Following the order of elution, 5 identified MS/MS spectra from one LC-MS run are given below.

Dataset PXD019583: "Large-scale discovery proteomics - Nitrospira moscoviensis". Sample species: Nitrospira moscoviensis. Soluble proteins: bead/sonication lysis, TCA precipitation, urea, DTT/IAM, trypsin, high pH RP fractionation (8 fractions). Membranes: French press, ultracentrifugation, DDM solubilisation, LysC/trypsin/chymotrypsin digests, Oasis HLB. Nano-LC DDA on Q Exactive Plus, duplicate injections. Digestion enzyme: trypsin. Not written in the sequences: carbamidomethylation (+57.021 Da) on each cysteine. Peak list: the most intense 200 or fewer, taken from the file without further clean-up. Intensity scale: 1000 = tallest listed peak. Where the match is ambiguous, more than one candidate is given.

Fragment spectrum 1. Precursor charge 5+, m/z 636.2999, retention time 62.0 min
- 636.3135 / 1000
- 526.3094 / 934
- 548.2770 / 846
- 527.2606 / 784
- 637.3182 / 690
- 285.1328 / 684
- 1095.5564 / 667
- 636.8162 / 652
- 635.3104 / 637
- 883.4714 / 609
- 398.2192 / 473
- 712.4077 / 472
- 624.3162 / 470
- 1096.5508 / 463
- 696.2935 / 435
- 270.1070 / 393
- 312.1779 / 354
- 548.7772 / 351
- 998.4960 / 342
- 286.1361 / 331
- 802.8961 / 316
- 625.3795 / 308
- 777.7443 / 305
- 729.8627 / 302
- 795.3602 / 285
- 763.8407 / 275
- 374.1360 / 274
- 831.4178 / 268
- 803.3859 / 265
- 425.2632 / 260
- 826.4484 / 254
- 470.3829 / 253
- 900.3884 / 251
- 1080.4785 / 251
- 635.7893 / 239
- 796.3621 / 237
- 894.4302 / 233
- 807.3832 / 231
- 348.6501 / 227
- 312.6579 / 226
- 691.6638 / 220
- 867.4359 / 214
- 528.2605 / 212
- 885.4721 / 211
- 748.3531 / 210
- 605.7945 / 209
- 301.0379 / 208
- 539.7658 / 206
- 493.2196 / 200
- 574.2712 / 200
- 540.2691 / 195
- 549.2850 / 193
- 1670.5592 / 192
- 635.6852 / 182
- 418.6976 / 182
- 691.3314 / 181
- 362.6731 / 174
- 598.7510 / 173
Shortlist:
  FHLEPM(+15.99)ETPVCHMAVVADPDGNSVTIHR isolated at M+2 (strong)
  FHLEPMETPVCHM(+15.99)AVVADPDGNSVTIHR isolated at M+2 (very weak)
Identified fragments, taking the likeliest candidate:
ion	m/z
y2+	312.1779
y3+	425.2632
y4+	526.3094
y5+	625.3795
y6+	712.4077
y7+	826.4484
y8+	883.4714
y9+	998.4960
y10+	1095.5564
y10++	548.2770
y11++	605.7945
b2+	285.1328
b3+	398.2192
b4+	527.2606
b5+	624.3162
b5++	312.6579
b7+	900.3884
y10-NH3++	539.7658
b9-H2O+	1080.4785
int(PDG)	270.1070
int(EPM(+15.99))	374.1360
int(PVCHMA)	696.2935
b4+ 13C	528.2605
y10-NH3++ 13C	540.2691
y10++ 13C	548.7772
y10+ 13C	1096.5508

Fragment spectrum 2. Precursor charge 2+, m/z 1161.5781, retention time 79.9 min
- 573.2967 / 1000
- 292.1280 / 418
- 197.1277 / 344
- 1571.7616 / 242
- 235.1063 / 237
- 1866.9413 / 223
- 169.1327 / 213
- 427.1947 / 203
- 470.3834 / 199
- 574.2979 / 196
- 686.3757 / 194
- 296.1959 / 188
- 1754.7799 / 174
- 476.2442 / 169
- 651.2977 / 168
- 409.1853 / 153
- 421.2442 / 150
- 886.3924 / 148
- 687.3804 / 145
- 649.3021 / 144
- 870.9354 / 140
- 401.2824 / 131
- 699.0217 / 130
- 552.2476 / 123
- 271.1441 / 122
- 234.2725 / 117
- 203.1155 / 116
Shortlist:
  SFGYPVVFDATHSVQLPGGGGTK isolated at M+1 (strong)
Identified fragments:
ion	m/z
y6+	476.2442
y7+	573.2967
y8+	686.3757
y16+	1571.7616
y19+	1866.9413
b2+	235.1063
b3+	292.1280
b5+	552.2476
b6+	651.2977
int(PV-CO)	169.1327
int(PV)	197.1277
int(PVV)	296.1959
int(PGGGGT)	427.1947
y7+ 13C	574.2979
y8+ 13C	687.3804

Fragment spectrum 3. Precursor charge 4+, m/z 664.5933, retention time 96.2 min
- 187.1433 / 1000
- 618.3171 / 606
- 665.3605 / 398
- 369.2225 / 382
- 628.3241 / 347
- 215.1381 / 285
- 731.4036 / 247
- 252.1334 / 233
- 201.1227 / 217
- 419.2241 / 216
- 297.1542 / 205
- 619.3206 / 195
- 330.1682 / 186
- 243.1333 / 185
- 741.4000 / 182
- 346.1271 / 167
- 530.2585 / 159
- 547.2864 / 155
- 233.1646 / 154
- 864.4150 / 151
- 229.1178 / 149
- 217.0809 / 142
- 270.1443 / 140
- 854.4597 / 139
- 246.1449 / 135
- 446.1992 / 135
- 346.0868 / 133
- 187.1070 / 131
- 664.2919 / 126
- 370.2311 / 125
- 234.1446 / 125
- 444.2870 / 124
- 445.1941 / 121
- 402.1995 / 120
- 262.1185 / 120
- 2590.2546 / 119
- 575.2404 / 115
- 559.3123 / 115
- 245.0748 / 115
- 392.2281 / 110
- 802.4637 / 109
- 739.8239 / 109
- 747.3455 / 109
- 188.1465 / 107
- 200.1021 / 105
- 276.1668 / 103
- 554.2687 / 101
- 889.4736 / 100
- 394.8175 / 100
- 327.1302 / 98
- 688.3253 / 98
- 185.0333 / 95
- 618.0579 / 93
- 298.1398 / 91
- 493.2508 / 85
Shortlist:
  VTDEIEFLSAIEGDKYIIAQANSK isolated at M+1 (strong)
Identified fragments:
ion	m/z
y2+	234.1446
y4+	419.2241
y5+	547.2864
y6+	618.3171
y7+	731.4036
y16++	854.4597
b2+	201.1227
b4+	445.1941
y4-NH3+	402.1995
y5-NH3+	530.2585
y10-H2O++	559.3123
b3-H2O+	298.1398
y6+ 13C	619.3206

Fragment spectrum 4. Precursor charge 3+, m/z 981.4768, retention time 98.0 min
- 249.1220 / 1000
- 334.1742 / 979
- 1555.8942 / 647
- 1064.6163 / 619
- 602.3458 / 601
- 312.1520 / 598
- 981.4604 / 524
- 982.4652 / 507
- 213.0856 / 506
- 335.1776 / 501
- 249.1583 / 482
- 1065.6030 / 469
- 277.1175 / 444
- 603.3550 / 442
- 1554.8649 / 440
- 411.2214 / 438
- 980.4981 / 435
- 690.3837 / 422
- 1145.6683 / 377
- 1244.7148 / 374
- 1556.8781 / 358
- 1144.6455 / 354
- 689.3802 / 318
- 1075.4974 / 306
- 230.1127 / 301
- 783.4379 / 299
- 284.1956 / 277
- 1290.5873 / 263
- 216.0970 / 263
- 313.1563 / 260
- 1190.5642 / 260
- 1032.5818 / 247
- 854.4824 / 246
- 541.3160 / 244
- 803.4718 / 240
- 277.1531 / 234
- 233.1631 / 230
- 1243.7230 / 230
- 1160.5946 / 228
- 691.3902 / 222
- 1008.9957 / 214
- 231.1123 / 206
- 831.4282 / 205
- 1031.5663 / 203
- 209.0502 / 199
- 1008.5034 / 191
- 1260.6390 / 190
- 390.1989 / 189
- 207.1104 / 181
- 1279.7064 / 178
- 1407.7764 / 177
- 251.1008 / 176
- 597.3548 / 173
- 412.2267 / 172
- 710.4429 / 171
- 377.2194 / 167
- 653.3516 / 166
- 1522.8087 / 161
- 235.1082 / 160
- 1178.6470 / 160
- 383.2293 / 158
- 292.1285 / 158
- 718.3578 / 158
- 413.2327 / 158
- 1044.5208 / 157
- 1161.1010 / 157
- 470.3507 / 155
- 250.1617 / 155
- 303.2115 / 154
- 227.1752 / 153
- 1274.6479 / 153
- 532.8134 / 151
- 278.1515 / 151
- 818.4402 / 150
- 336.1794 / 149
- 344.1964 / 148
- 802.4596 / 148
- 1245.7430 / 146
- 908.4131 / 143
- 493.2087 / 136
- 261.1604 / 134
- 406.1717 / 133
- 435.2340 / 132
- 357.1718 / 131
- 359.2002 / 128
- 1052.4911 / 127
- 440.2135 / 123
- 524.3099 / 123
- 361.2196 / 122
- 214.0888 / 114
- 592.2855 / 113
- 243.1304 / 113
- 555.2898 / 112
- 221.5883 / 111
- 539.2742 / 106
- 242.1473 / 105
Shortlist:
  EFFSSSQLSQFMDQTNPLAEITHKR isolated at M+1 (strong)
Identified fragments:
ion	m/z
y2+	303.2115
y4+	541.3160
y6+	783.4379
y7+	854.4824
y9+	1064.6163
y9++	532.8134
y10+	1178.6470
y11+	1279.7064
y12+	1407.7764
y13+	1522.8087
y17++	1008.5034
b2+	277.1175
y6-H2O++	383.2293
y9-NH3++	524.3099
b3-H2O+	406.1717
b4-H2O+	493.2087
b8-H2O+	908.4131
a2+	249.1220
int(PLAE)	411.2214
int(PLAE) 13C	412.2267

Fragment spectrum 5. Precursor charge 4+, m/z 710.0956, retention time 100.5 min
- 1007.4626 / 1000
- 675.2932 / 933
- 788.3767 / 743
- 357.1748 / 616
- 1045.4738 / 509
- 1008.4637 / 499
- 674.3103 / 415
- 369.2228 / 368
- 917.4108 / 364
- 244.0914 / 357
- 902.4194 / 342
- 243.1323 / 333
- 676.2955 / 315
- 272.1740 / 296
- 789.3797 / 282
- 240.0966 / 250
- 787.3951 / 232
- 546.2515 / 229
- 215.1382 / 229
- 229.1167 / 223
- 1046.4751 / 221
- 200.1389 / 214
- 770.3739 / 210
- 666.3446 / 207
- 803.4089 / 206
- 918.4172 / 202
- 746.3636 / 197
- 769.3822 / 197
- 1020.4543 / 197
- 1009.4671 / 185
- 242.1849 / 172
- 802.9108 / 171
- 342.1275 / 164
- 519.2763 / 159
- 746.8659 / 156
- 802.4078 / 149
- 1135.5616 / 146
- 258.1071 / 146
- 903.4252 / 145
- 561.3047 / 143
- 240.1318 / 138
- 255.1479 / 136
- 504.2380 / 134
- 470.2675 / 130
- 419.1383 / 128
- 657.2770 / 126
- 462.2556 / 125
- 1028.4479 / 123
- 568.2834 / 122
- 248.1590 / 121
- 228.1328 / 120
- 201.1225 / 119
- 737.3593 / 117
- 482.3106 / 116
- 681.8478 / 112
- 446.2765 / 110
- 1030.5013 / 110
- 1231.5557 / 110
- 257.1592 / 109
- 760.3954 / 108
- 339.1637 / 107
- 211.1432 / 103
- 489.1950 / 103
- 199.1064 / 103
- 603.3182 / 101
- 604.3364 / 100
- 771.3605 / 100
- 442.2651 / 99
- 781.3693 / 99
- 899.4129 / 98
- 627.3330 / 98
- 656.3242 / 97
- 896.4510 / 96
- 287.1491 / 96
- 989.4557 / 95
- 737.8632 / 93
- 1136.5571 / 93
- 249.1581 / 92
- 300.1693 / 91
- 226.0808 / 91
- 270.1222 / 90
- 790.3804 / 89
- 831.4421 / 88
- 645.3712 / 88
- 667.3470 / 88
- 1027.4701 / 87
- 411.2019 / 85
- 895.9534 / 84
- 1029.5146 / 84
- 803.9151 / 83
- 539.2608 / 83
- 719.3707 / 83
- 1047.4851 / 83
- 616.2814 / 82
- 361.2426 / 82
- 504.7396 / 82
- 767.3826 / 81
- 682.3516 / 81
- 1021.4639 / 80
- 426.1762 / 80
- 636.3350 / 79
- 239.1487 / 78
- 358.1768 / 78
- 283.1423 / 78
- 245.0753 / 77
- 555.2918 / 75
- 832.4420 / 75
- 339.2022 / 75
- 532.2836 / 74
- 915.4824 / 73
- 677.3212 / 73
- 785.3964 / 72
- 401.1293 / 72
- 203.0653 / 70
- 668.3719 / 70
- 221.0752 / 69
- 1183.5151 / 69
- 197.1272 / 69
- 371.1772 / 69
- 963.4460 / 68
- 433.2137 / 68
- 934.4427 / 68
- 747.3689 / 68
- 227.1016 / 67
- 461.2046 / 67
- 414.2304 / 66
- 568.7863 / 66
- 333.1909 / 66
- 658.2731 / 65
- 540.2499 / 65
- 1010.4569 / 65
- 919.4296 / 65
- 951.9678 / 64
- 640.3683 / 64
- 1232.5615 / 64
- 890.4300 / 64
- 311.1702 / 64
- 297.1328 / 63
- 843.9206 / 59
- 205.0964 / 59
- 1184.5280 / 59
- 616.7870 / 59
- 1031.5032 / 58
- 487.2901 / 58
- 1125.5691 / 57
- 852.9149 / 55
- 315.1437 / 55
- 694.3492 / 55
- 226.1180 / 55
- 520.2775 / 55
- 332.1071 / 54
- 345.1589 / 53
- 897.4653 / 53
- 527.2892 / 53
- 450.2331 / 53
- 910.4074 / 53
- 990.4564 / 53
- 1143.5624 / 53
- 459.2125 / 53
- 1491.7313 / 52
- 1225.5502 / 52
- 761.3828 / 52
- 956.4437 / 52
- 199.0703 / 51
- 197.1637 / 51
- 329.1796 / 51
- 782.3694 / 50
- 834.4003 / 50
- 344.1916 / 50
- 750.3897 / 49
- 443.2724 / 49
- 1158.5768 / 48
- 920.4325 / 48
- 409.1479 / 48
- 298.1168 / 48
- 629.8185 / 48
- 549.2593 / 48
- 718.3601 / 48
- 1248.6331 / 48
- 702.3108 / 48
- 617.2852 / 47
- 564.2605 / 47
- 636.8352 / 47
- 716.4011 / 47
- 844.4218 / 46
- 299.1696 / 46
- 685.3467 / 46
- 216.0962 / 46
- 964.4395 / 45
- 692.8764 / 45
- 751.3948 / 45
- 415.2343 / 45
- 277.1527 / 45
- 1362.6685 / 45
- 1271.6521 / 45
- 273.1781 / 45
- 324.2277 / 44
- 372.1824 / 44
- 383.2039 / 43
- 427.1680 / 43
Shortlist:
  KQSSDELEQWLENLKPEDFGKLDS isolated at M+2 (very strong)
Identified fragments:
ion	m/z
y2+	221.0752
y4+	462.2556
y5+	519.2763
y6+	666.3446
y7+	781.3693
y8+	910.4074
y9+	1007.4626
y9++	504.2380
y10+	1135.5616
y10++	568.2834
y11+	1248.6331
y12++	681.8478
y13+	1491.7313
y13++	746.3636
y14++	802.9108
y15++	895.9534
b2+	257.1592
b3+	344.1916
b5+	546.2515
b6+	675.2932
b7+	788.3767
b8+	917.4108
b8++	459.2125
b9+	1045.4738
b10+	1231.5557
b10++	616.2814
y2-H2O+	203.0653
y9-H2O+	989.4557
b2-H2O+	239.1487
b2-NH3+	240.1318
b6-H2O+	657.2770
b7-H2O+	770.3739
b8-H2O+	899.4129
b9-H2O+	1027.4701
b9-NH3+	1028.4479
int(PE-CO)	199.1064
int(NL-CO)	200.1389
int(LD-CO)	201.1225
int(FG)	205.0964
int(EL-CO)	215.1382
int(QS)	216.0962
int(EN-H2O)	226.0808
int(PE)	227.1016
int(NL)	228.1328
int(LD)	229.1167
int(EQ-H2O)	240.0966
int(LK)	242.1849
int(EL)	243.1323
int(EN)	244.0914
int(DE)	245.0753
int(EQ)	258.1071
int(WL-CO)	272.1740
int(QW-CO)	287.1491
int(WL)	300.1693
int(QW)	315.1437
int(SDE)	332.1071
int(FGK)	333.1909
int(LEN-H2O)	339.1637
int(PED)	342.1275
int(LEN)	357.1748
int(GKLD)	414.2304
int(SSDE)	419.1383
int(FGKL)	446.2765
int(PEDF)	489.1950
int(PEDFGK)	674.3103
int(WL-CO) 13C	273.1781
int(LEN) 13C	358.1768
y9++ 13C	504.7396
y5+ 13C	520.2775
y10++ 13C	568.7863
b10++ 13C	616.7870
b10++ 13C2	617.2852
y6+ 13C	667.3470
b6+ 13C	676.2955
y12++ 13C	682.3516
y13++ 13C	746.8659
y13++ 13C2	747.3689
y7+ 13C	782.3694
b7+ 13C	789.3797
b7+ 13C2	790.3804
y14++ 13C	803.4089
y14++ 13C2	803.9151
y15++ 13C	896.4510
b8+ 13C	918.4172
y9-H2O+ 13C	990.4564
y9+ 13C	1008.4637
y9+ 13C2	1009.4671
b9+ 13C	1046.4751
b9+ 13C2	1047.4851
y10+ 13C	1136.5571
b10+ 13C	1232.5615